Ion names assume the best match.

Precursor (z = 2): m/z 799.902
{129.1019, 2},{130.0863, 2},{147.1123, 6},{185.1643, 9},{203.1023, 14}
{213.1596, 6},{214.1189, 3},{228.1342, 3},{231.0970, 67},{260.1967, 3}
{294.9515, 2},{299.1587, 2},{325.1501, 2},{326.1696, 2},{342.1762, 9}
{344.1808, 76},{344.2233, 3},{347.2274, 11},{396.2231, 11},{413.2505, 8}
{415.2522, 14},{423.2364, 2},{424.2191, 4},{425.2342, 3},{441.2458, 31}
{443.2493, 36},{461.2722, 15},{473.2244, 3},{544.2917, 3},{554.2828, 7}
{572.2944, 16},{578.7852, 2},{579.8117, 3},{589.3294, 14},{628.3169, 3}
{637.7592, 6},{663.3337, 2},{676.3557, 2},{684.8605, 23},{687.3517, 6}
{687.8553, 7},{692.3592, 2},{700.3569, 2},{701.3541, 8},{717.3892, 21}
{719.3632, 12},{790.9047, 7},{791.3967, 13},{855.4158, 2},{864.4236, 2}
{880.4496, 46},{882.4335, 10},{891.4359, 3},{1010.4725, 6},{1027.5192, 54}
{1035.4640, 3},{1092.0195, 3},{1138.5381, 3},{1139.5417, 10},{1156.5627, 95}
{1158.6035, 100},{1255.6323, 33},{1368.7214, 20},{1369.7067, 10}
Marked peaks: 129.10 -> y_1-H2O | 130.09 -> y_1-NH3 | 147.11 -> y_1 | 185.16 -> int(LV-CO) | 203.10 -> a_2 | 213.16 -> int(LV) | 231.10 -> b_2 | 260.20 -> y_2 | 326.17 -> b_3-H2O | 344.18 -> b_3 | 347.23 -> y_3 | 415.25 -> a_4 | 425.23 -> b_4-H2O | 443.25 -> b_4 | 461.27 -> y_4 | 554.28 -> b_5-H2O | 572.29 -> b_5 | 578.79 -> y_9^2+ | 589.33 -> y_5 | 628.32 -> y_10^2+ | 684.86 -> y_11^2+ | 700.36 -> y_6-NH3 | 701.35 -> b_6-H2O | 717.39 -> y_6 | 719.36 -> b_6 | 790.90 -> prec-H2O^2+ | 791.40 -> prec-NH3^2+ | 880.45 -> y_7 | 1010.47 -> b_8 | 1027.52 -> y_8 | 1138.54 -> b_9 | 1139.54 -> y_9-NH3 | 1156.56 -> y_9 | 1255.63 -> y_10 | 1368.72 -> y_11
Peptide call: TELVEFYQQNSLK
Conf.: 0.99
Formula: C72H111N17O24
Calculated monoisotopic mass: 1597.7988 Da
Intensity explained: 73%
Cleavages seen: 11 of 12
Protein: Proto-oncogene vav (VAV1, P15498)
Protein positions: 739-751
Measured neutral mass: 1597.789 Da
Order taken from the database: T1-E2

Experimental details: This one is from Homo sapiens. MS2 fragmentation method: HCD.